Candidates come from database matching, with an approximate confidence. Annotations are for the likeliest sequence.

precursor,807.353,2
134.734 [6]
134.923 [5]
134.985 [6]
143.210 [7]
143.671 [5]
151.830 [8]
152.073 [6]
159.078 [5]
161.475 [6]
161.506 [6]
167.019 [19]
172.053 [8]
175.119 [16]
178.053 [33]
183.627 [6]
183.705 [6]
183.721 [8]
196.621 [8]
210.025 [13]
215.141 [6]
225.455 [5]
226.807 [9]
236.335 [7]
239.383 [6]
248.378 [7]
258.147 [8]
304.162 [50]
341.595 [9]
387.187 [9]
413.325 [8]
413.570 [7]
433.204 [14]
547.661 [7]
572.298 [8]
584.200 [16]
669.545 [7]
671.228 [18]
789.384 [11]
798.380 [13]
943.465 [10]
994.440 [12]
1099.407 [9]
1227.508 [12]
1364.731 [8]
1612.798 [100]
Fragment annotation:
175.119  y1 +R
304.162  y2 +E
433.204  y3 +E
584.200  y4 +C[Trioxidation]
671.228  y5 +S
1099.407  y9
1227.508  y10 +K
159.078  b2 +SA
258.147  b3 +V
387.187  b4 +E
572.298  b6 +KG
943.465  b9 +EEL
Peptide candidates:
* SAVEKGEELSC[Trioxidation]EER - 90%
Monoisotopic mass: 1612.6886 Da | Backbone bonds with an ion: 10 of 13 | Taxon: Mus musculus

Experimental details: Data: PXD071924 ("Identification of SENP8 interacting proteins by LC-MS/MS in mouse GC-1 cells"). The sample was obtained from Mus musculus. Digest: trypsin. The spectra were recorded on Orbitrap Fusion Lumos. Multiply charged fragments may be listed at their singly charged m/z, since the data were charge-deconvoluted.